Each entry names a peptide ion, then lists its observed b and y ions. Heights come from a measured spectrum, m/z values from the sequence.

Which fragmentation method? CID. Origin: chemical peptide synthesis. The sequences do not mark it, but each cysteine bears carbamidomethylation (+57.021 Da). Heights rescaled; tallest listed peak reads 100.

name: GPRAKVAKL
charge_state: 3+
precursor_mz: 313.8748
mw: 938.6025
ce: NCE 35
peakList:
  - [130.6021, 1, "y2(2+)"]
  - [132.1019, 10, "y1"]
  - [155.0815, 3, "b2"]
  - [156.0949, 1, "b3(2+)"]
  - [166.1206, 1, "y3(2+)"]
  - [191.6135, 20, "b4(2+)"]
  - [215.6548, 29, "y4(2+)"]
  - [255.6610, 47, "b5(2+)"]
  - [260.1969, 8, "y2"]
  - [279.7023, 1, "y5(2+)"]
  - [305.1952, 49, "b6(2+)"]
  - [331.2340, 24, "y3"]
  - [340.7137, 4, "b7(2+)"]
  - [382.2197, 14, "b4"]
  - [393.2714, 6, "y7(2+)"]
  - [404.7612, 100, "b8(2+)"]
  - [430.3024, 23, "y4"]
  - [510.3147, 22, "b5"]
  - [609.3831, 2, "b6"]
  - [629.4344, 1, "y6"]
  - [680.4202, 2, "b7"]

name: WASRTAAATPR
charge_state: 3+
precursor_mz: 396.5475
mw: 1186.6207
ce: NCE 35
peakList:
  - [136.5895, 1, "y2(2+)"]
  - [175.1190, 1, "y1"]
  - [187.1133, 2, "y3(2+)"]
  - [222.6319, 1, "y4(2+)"]
  - [251.1321, 1, "b4(2+)"]
  - [258.1237, 14, "b2"]
  - [258.1505, 14, "y5(2+)"]
  - [272.1717, 7, "y2"]
  - [293.6690, 5, "y6(2+)"]
  - [301.6559, 1, "b5(2+)"]
  - [337.1745, 8, "b6(2+)"]
  - [344.1928, 1, "y7(2+)"]
  - [345.1557, 1, "b3"]
  - [372.6930, 4, "b7(2+)"]
  - [373.2194, 13, "y3"]
  - [408.2116, 1, "b8(2+)"]
  - [422.2434, 2, "y8(2+)"]
  - [444.2565, 18, "y4"]
  - [458.7354, 1, "b9(2+)"]
  - [465.7594, 100, "y9(2+)"]
  - [501.2568, 94, "b4"]
  - [501.2780, 94, "y10(2+)"]
  - [507.2618, 1, "b10(2+)"]
  - [515.2936, 16, "y5"]
  - [586.3307, 2, "y6"]
  - [602.3045, 1, "b5"]
  - [673.3416, 2, "b6"]
  - [687.3784, 1, "y7"]
  - [744.3787, 1, "b7"]
  - [815.4158, 1, "b8"]
  - [916.4636, 1, "b9"]

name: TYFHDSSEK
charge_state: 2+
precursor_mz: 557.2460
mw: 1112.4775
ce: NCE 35
peakList:
  - [265.1183, 21, "b2"]
  - [275.1264, 1, "b4(2+)"]
  - [276.1554, 1, "y2"]
  - [283.1268, 1, "y5(2+)"]
  - [351.6563, 9, "y6(2+)"]
  - [363.1874, 2, "y3"]
  - [376.1559, 1, "b6(2+)"]
  - [412.1867, 4, "b3"]
  - [425.1905, 76, "y7(2+)"]
  - [450.2195, 17, "y4"]
  - [506.7222, 14, "y8(2+)"]
  - [549.2456, 7, "b4"]
  - [565.2464, 18, "y5"]
  - [664.2725, 13, "b5"]
  - [702.3053, 52, "y6"]
  - [751.3046, 2, "b6"]
  - [838.3366, 2, "b7"]
  - [849.3737, 100, "y7"]
  - [967.3792, 9, "b8"]
  - [1012.4371, 1, "y8"]

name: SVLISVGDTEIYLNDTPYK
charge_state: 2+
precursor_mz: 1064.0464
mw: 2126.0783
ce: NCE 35
peakList:
  - [300.1918, 1, "b3"]
  - [310.1761, 1, "y2"]
  - [407.2289, 21, "y3"]
  - [413.2758, 7, "b4"]
  - [500.3079, 3, "b5"]
  - [508.2766, 17, "y4"]
  - [599.3763, 7, "b6"]
  - [623.3035, 16, "y5"]
  - [628.3139, 2, "y10(2+)"]
  - [656.3978, 4, "b7"]
  - [736.3512, 5, "y12(2+)"]
  - [737.3464, 39, "y6"]
  - [771.4247, 7, "b8"]
  - [814.3961, 6, "y14(2+)"]
  - [850.4305, 48, "y7"]
  - [857.9122, 7, "y15(2+)"]
  - [872.4724, 7, "b9"]
  - [914.4542, 28, "y16(2+)"]
  - [970.9962, 17, "y17(2+)"]
  - [1001.5150, 17, "b10"]
  - [1013.4938, 98, "y8"]
  - [1020.5304, 12, "y18(2+)"]
  - [1114.5990, 21, "b11"]
  - [1126.5779, 42, "y9"]
  - [1255.6205, 27, "y10"]
  - [1277.6624, 10, "b12"]
  - [1356.6682, 21, "y11"]
  - [1390.7465, 12, "b13"]
  - [1471.6951, 27, "y12"]
  - [1504.7893, 8, "b14"]
  - [1528.7166, 100, "y13"]
  - [1619.8163, 15, "b15"]
  - [1627.7850, 19, "y14"]
  - [1714.8170, 40, "y15"]
  - [1720.8640, 20, "b16"]
  - [1827.9011, 2, "y16"]
  - [1940.9851, 1, "y17"]
  - [1980.9801, 2, "b18"]

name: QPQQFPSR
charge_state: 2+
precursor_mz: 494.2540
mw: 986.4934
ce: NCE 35
peakList:
  - [175.1190, 2, "y1"]
  - [226.1186, 1, "b2"]
  - [253.6397, 1, "y4(2+)"]
  - [262.1510, 5, "y2"]
  - [317.6690, 1, "y5(2+)"]
  - [354.1772, 5, "b3"]
  - [359.2037, 100, "y3"]
  - [381.6983, 12, "y6(2+)"]
  - [430.2247, 2, "y7(2+)"]
  - [482.2358, 1, "b4"]
  - [506.2722, 45, "y4"]
  - [629.3042, 1, "b5"]
  - [634.3307, 13, "y5"]
  - [726.3569, 1, "b6"]
  - [762.3893, 3, "y6"]
  - [813.3890, 1, "b7"]
  - [859.4421, 1, "y7"]

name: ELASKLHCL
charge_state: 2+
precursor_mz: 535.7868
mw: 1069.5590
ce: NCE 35
peakList:
  - [243.1339, 17, "b2"]
  - [265.1526, 1, "b5(2+)"]
  - [292.1326, 56, "y2"]
  - [314.1711, 4, "b3"]
  - [321.6947, 1, "b6(2+)"]
  - [335.6889, 1, "y5(2+)"]
  - [379.2049, 12, "y6(2+)"]
  - [390.2242, 2, "b7(2+)"]
  - [401.2031, 3, "b4"]
  - [414.7234, 56, "y7(2+)"]
  - [429.1915, 30, "y3"]
  - [470.2395, 100, "b8(2+)"]
  - [471.2655, 28, "y8(2+)"]
  - [529.2980, 3, "b5"]
  - [542.2755, 10, "y4"]
  - [642.3821, 11, "b6"]
  - [670.3705, 15, "y5"]
  - [757.4025, 46, "y6"]
  - [779.4410, 38, "b7"]
  - [828.4396, 66, "y7"]
  - [939.4717, 1, "b8"]
  - [941.5237, 1, "y8"]

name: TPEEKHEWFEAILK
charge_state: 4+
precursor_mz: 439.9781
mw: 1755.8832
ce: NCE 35
peakList:
  - [147.1128, 9, "y1"]
  - [187.1441, 8, "y3(2+)"]
  - [199.1077, 4, "b2"]
  - [222.6627, 14, "y4(2+)"]
  - [241.4538, 1, "b6(3+)"]
  - [260.1969, 47, "y2"]
  - [284.4680, 1, "b7(3+)"]
  - [287.1840, 1, "y5(2+)"]
  - [293.1476, 1, "b5(2+)"]
  - [328.1503, 2, "b3"]
  - [346.4944, 13, "b8(3+)"]
  - [360.7182, 3, "y6(2+)"]
  - [361.6770, 3, "b6(2+)"]
  - [373.2809, 63, "y3"]
  - [391.5415, 1, "y9(3+)"]
  - [395.5172, 1, "b9(3+)"]
  - [426.1983, 9, "b7(2+)"]
  - [444.3181, 46, "y4"]
  - [453.7578, 7, "y7(2+)"]
  - [457.1929, 4, "b4"]
  - [462.2104, 32, "b11(3+)"]
  - [477.2540, 8, "y11(3+)"]
  - [499.9052, 4, "b12(3+)"]
  - [519.2380, 17, "b8(2+)"]
  - [520.2682, 8, "y12(3+)"]
  - [537.5999, 2, "b13(3+)"]
  - [552.6191, 20, "y13(3+)"]
  - [573.3607, 21, "y5"]
  - [585.2878, 2, "b5"]
  - [586.8086, 3, "y9(2+)"]
  - [592.7722, 51, "b9(2+)"]
  - [657.2935, 78, "b10(2+)"]
  - [692.8120, 100, "b11(2+)"]
  - [715.3774, 1, "y11(2+)"]
  - [720.4291, 4, "y6"]
  - [722.3468, 1, "b6"]
  - [749.3541, 11, "b12(2+)"]
  - [851.3893, 1, "b7"]
  - [906.5084, 1, "y7"]
  - [1035.5509, 1, "y8"]
  - [1037.4686, 1, "b8"]

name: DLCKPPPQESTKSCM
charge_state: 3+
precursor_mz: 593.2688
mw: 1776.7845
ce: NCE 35
peakList:
  - [229.1183, 8, "b2"]
  - [259.1256, 1, "b4(2+)"]
  - [263.1116, 1, "y4(2+)"]
  - [307.6520, 2, "b5(2+)"]
  - [310.0890, 1, "y2"]
  - [356.1783, 1, "b6(2+)"]
  - [357.1515, 1, "y6(2+)"]
  - [389.1489, 12, "b3"]
  - [397.1210, 1, "y3"]
  - [404.7047, 1, "b7(2+)"]
  - [421.6728, 1, "y7(2+)"]
  - [468.7340, 4, "b8(2+)"]
  - [517.2439, 36, "b4"]
  - [525.2159, 2, "y4"]
  - [533.2553, 6, "b9(2+)"]
  - [534.2285, 3, "y9(2+)"]
  - [576.7713, 3, "b10(2+)"]
  - [582.7548, 1, "y10(2+)"]
  - [614.2966, 3, "b5"]
  - [626.2637, 3, "y5"]
  - [627.2952, 1, "b11(2+)"]
  - [631.2812, 41, "y11(2+)"]
  - [691.3427, 1, "b12(2+)"]
  - [695.3287, 28, "y12(2+)"]
  - [711.3494, 1, "b6"]
  - [713.2957, 7, "y6"]
  - [734.8586, 1, "b13(2+)"]
  - [775.3440, 100, "y13(2+)"]
  - [808.4022, 1, "b7"]
  - [814.8740, 20, "b14(2+)"]
  - [831.8860, 1, "y14(2+)"]
  - [842.3383, 7, "y7"]
  - [936.4608, 1, "b8"]
  - [970.3969, 1, "y8"]
  - [1065.5034, 1, "b9"]
  - [1067.4496, 1, "y9"]
  - [1164.5023, 2, "y10"]
  - [1253.5830, 1, "b11"]
  - [1261.5552, 1, "y11"]

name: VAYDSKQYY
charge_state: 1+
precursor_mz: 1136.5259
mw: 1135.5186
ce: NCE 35
peakList:
  - [334.1761, 1, "b3"]
  - [345.1445, 1, "y2"]
  - [449.2031, 5, "b4"]
  - [473.2031, 2, "y3"]
  - [536.2351, 10, "b5"]
  - [601.2980, 7, "y4"]
  - [664.3301, 23, "b6"]
  - [688.3301, 17, "y5"]
  - [792.3887, 69, "b7"]
  - [803.3570, 7, "y6"]
  - [955.4520, 100, "b8"]
  - [966.4203, 13, "y7"]
  - [1037.4574, 2, "y8"]

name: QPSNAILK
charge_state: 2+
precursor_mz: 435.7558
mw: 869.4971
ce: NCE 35
peakList:
  - [147.1128, 5, "y1"]
  - [226.1186, 1, "b2"]
  - [260.1969, 11, "y2"]
  - [279.6841, 1, "y5(2+)"]
  - [313.1506, 1, "b3"]
  - [323.2001, 2, "y6(2+)"]
  - [373.2809, 6, "y3"]
  - [427.1936, 100, "b4"]
  - [444.3181, 2, "y4"]
  - [498.2307, 1, "b5"]
  - [558.3610, 3, "y5"]
  - [611.3148, 1, "b6"]
  - [645.3930, 3, "y6"]
  - [724.3988, 2, "b7"]
  - [742.4457, 1, "y7"]

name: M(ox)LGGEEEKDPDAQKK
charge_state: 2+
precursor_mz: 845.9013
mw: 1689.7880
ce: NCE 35
peakList:
  - [261.1267, 1, "b2"]
  - [275.2078, 1, "y2"]
  - [318.1482, 1, "b3"]
  - [375.1697, 1, "b4"]
  - [403.2664, 1, "y3"]
  - [474.3035, 24, "y4"]
  - [504.2122, 3, "b5"]
  - [633.2549, 3, "b6"]
  - [644.7717, 1, "b12(2+)"]
  - [686.3832, 100, "y6"]
  - [687.3308, 41, "y12(2+)"]
  - [708.8010, 2, "b13(2+)"]
  - [715.8416, 6, "y13(2+)"]
  - [762.2974, 6, "b7"]
  - [772.8485, 4, "b14(2+)"]
  - [801.4101, 15, "y7"]
  - [890.3924, 5, "b8"]
  - [929.5051, 6, "y8"]
  - [1005.4194, 75, "b9"]
  - [1058.5476, 7, "y9"]
  - [1187.5902, 6, "y10"]
  - [1217.4990, 20, "b11"]
  - [1288.5361, 7, "b12"]
  - [1373.6543, 2, "y12"]
  - [1416.5947, 6, "b13"]
  - [1430.6758, 3, "y13"]

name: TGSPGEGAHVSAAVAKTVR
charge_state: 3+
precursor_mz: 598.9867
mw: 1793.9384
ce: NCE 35
peakList:
  - [175.1190, 3, "y1"]
  - [246.1084, 19, "b3"]
  - [252.1686, 3, "y4(2+)"]
  - [274.1874, 4, "y2"]
  - [287.6872, 4, "y5(2+)"]
  - [337.2214, 2, "y6(2+)"]
  - [343.1612, 2, "b4"]
  - [372.7400, 5, "y7(2+)"]
  - [375.2350, 12, "y3"]
  - [397.6750, 4, "b9(2+)"]
  - [400.1827, 4, "b5"]
  - [408.2585, 2, "y8(2+)"]
  - [451.7745, 2, "y9(2+)"]
  - [501.3087, 12, "y10(2+)"]
  - [503.3300, 16, "y4"]
  - [526.2438, 7, "b12(2+)"]
  - [529.2253, 17, "b6"]
  - [561.7623, 16, "b13(2+)"]
  - [569.8382, 24, "y11(2+)"]
  - [574.3671, 28, "y5"]
  - [586.2467, 8, "b7"]
  - [605.3568, 6, "y12(2+)"]
  - [611.2966, 4, "b14(2+)"]
  - [633.8675, 100, "y13(2+)"]
  - [646.8151, 4, "b15(2+)"]
  - [657.2839, 5, "b8"]
  - [673.4355, 9, "y6"]
  - [698.3888, 61, "y14(2+)"]
  - [710.8626, 4, "b16(2+)"]
  - [726.8995, 68, "y15(2+)"]
  - [744.4727, 8, "y7"]
  - [761.3864, 7, "b17(2+)"]
  - [794.3428, 3, "b9"]
  - [810.9207, 6, "b18(2+)"]
  - [815.5098, 10, "y8"]
  - [847.4526, 16, "y18(2+)"]
  - [893.4112, 2, "b10"]
  - [902.5418, 8, "y9"]
  - [980.4432, 1, "b11"]
  - [1001.6102, 3, "y10"]
  - [1051.4803, 5, "b12"]
  - [1122.5175, 1, "b13"]
  - [1138.6691, 1, "y11"]
  - [1221.5858, 1, "b14"]
  - [1266.7277, 1, "y13"]
  - [1292.6229, 2, "b15"]

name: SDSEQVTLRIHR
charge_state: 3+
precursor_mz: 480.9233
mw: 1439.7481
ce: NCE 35
peakList:
  - [175.1190, 4, "y1"]
  - [203.0663, 12, "b2"]
  - [213.1346, 1, "y3(2+)"]
  - [290.0983, 2, "b3"]
  - [291.1852, 1, "y4(2+)"]
  - [312.1779, 1, "y2"]
  - [347.7272, 3, "y5(2+)"]
  - [398.2510, 12, "y6(2+)"]
  - [419.1409, 1, "b4"]
  - [425.2619, 2, "y3"]
  - [447.7852, 12, "y7(2+)"]
  - [508.7540, 1, "b9(2+)"]
  - [511.8145, 18, "y8(2+)"]
  - [547.1995, 1, "b5"]
  - [565.2960, 1, "b10(2+)"]
  - [576.3358, 14, "y9(2+)"]
  - [581.3630, 1, "y4"]
  - [619.8518, 100, "y10(2+)"]
  - [633.8255, 1, "b11(2+)"]
  - [646.2679, 2, "b6"]
  - [677.3653, 7, "y11(2+)"]
  - [694.4471, 1, "y5"]
  - [747.3156, 1, "b7"]
  - [860.3996, 1, "b8"]

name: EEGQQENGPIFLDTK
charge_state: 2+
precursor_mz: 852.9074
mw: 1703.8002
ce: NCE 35
peakList:
  - [248.1605, 7, "y2"]
  - [259.0925, 1, "b2"]
  - [316.1139, 1, "b3"]
  - [363.1874, 27, "y3"]
  - [417.2420, 1, "y7(2+)"]
  - [444.1725, 3, "b4"]
  - [476.2715, 31, "y4"]
  - [567.2955, 1, "y10(2+)"]
  - [572.2311, 4, "b5"]
  - [623.3399, 100, "y5"]
  - [631.3248, 3, "y11(2+)"]
  - [695.3541, 23, "y12(2+)"]
  - [701.2737, 7, "b6"]
  - [723.8648, 14, "y13(2+)"]
  - [736.4240, 3, "y6"]
  - [788.3861, 5, "y14(2+)"]
  - [815.3166, 10, "b7"]
  - [833.4767, 22, "y7"]
  - [872.3381, 4, "b8"]
  - [890.4982, 52, "y8"]
  - [969.3908, 1, "b9"]
  - [1004.5411, 38, "y9"]
  - [1082.4749, 16, "b10"]
  - [1133.5837, 33, "y10"]
  - [1229.5433, 10, "b11"]
  - [1261.6423, 18, "y11"]
  - [1342.6273, 12, "b12"]
  - [1389.7009, 2, "y12"]
  - [1446.7223, 2, "y13"]
  - [1457.6543, 18, "b13"]
  - [1558.7020, 4, "b14"]
  - [1575.7649, 1, "y14"]